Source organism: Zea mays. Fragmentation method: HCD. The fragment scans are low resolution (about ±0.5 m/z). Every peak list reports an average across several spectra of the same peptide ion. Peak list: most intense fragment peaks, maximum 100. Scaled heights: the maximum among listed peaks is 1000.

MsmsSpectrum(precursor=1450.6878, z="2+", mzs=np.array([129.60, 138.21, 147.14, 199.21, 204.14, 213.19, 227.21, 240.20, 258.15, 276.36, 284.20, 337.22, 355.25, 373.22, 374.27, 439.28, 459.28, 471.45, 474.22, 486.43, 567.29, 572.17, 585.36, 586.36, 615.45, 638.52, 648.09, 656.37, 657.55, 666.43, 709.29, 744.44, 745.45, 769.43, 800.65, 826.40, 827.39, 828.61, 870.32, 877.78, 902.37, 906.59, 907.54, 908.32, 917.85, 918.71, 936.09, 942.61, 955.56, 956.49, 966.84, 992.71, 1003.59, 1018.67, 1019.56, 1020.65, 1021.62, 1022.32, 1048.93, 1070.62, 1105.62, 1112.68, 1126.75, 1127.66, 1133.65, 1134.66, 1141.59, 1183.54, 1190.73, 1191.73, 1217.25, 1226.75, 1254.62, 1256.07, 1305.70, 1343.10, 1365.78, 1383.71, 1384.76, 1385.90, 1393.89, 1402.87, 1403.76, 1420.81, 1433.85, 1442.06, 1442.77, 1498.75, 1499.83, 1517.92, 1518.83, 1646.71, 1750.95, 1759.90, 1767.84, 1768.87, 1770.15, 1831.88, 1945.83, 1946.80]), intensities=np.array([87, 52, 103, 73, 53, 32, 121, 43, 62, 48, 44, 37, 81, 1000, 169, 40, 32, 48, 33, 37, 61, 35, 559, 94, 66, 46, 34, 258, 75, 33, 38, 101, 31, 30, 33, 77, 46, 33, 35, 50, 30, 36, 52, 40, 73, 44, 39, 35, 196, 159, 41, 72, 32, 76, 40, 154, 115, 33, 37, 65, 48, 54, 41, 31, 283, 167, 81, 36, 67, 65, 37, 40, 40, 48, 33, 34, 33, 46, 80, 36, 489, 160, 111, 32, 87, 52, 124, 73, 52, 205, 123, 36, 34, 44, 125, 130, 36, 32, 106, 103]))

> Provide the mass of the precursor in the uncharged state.
Neutral mass: 2899.361 Da; formula: (m/z − 1.00728) × 2.

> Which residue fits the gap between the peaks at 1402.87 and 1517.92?
The gap equals 115.05 and corresponds to aspartate (D), which has a residue mass of 115.03.

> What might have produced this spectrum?
DTRIEEYIIGPDDELADEGLAPDPEK
Probability: 0.99

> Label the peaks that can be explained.
147.14 = y(1), 199.21 = b(2)-H2O, 258.15 = y(2)-H2O, 276.36 = y(2), 355.25 = b(3)-H2O or y(3)-H2O, 373.22 = b(3) or y(3), 486.43 = b(4), 567.29 = y(5)-H2O, 585.36 = y(5), 586.36 = y(5) 13C, 615.45 = b(5), 656.37 = y(6), 657.55 = y(6) 13C, 744.44 = b(6), 745.45 = b(6) 13C, 769.43 = y(7), 826.40 = y(8), 827.39 = y(8) 13C, 907.54 = b(7), 955.56 = y(9), 992.71 = a(8), 1003.59 = b(8)-NH3, 1020.65 = b(8), 1021.62 = b(8) 13C, 1070.62 = y(10), 1105.62 = a(9), 1133.65 = b(9), 1134.66 = b(9) 13C, 1141.59 = y(11), 1190.73 = b(10), 1254.62 = y(12), 1365.78 = y(13)-H2O, 1383.71 = y(13), 1384.76 = b(12)-H2O, 1385.90 = b(12)-H2O 13C, 1402.87 = b(12), 1403.76 = b(12) 13C, 1498.75 = y(14), 1517.92 = b(13), 1518.83 = b(13) 13C, 1646.71 = b(14), 1759.90 = b(15), 1767.84 = y(17), 1768.87 = y(17) 13C, 1945.83 = b(17), 1946.80 = b(17) 13C

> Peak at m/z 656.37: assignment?
Assignment for m/z 656.37: y(6), i.e. the last 6 residues (APDPEK), charge 1+.

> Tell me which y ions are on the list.
y1, y2, y5, y6, y7, y8, y9, y10, y11, y12, y13, y14 and y17.